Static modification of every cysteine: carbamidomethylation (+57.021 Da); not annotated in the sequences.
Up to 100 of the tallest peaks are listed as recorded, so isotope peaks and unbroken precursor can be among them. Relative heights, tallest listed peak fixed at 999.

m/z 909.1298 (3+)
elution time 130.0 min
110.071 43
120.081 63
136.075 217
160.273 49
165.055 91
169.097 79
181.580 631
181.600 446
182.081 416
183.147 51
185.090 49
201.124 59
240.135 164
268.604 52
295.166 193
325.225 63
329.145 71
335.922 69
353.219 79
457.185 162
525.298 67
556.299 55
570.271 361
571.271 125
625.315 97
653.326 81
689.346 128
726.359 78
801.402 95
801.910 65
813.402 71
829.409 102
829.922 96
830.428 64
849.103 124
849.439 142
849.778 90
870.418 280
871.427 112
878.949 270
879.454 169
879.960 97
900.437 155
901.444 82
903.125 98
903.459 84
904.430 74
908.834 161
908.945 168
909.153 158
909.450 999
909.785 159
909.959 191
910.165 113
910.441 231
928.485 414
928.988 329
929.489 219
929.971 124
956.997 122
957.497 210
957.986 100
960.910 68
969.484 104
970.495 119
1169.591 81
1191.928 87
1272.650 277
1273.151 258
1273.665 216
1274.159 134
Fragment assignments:
- 295.17: y2
- 625.32: y5
- 726.36: y6
- 813.40: y7
- 870.42: y8
- 969.48: y9
- 457.19: b5
- 570.27: b6
- 903.13: precursor-H2O³⁺
- 240.14: internal PAA
- 353.22: internal PAAL
- 525.30: internal PLSNL
- 136.08: imm Y
- 571.27: b6 13C
- 871.43: y8 13C
- 903.46: precursor-H2O³⁺ 13C
- 970.50: y9 13C
Ranking: {"GCPAALPLSNLYETLGVVGSTTTQLY": "probable"}
PTMs: only the fixed ones; Chemical formula: C121H193N29O40S; Error: -0.2 ppm; Cleavages seen: 8 of 25; From protein: Transforming growth factor-beta-induced protein ig-h3 (TGFBI, Q15582); Position in protein: 96-121; Measured neutral mass: 2724.368 Da; Specificity: one end was not made by the enzyme; Residues the ladder does not order: G1-A5, P7-V17, T22-Q24, L25-Y26

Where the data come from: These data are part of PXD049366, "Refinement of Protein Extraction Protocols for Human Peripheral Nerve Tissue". Species sampled: Homo sapiens. Tissue lysed in 8 M urea and/or RIPA buffer (Bioruptor or Bullet Blender), reduced with DTT, alkylated with IAA, ethanol precipitated, Lys-C/trypsin digested; nanoLC C18 on Orbitrap Eclipse, positive DDA, HCD. Protease for the digest: trypsin. Instrument: Orbitrap Eclipse (fragmentation by HCD).